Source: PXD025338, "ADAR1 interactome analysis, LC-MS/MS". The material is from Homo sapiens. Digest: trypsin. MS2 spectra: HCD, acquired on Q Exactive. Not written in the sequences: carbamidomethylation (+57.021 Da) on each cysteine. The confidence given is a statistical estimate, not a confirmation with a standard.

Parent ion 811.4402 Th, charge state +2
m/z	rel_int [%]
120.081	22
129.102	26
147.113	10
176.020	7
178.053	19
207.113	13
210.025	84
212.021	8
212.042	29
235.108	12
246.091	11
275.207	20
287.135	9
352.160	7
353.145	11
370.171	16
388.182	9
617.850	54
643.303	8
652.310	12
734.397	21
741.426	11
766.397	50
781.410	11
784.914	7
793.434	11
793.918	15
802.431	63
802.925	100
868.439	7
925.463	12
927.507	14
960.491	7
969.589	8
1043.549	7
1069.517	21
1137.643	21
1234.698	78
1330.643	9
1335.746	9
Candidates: {"QGTTPPIWHLTDKK": "99%"}
Mods: none
Molecular formula: C74H116N20O21
Mass error: +2.1 ppm
Backbone bonds with an ion: 7 of 13
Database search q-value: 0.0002
Protein match: Double-stranded RNA-specific adenosine deaminase (ADAR, P55265)
Protein positions: 346-359
Species: Homo sapiens
Order not fixed by the main ion series: Q1-T3, P6-I7, H9-D12
Ion assignments:
| m/z | ion |
|---|---|
| 129.102 | y1-18 |
| 147.113 | y1 |
| 275.207 | y2 |
| 287.135 | b3 |
| 370.171 | b4-18 |
| 388.182 | b4 |
| 617.850 | y10^2 |
| 741.426 | y6 |
| 802.431 | p-18^2 |
| 802.925 | p-17^2 |
| 927.507 | y7 |
| 1137.643 | y9 |
| 1234.698 | y10 |
| 1330.643 | b12-17 |
| 1335.746 | y11 |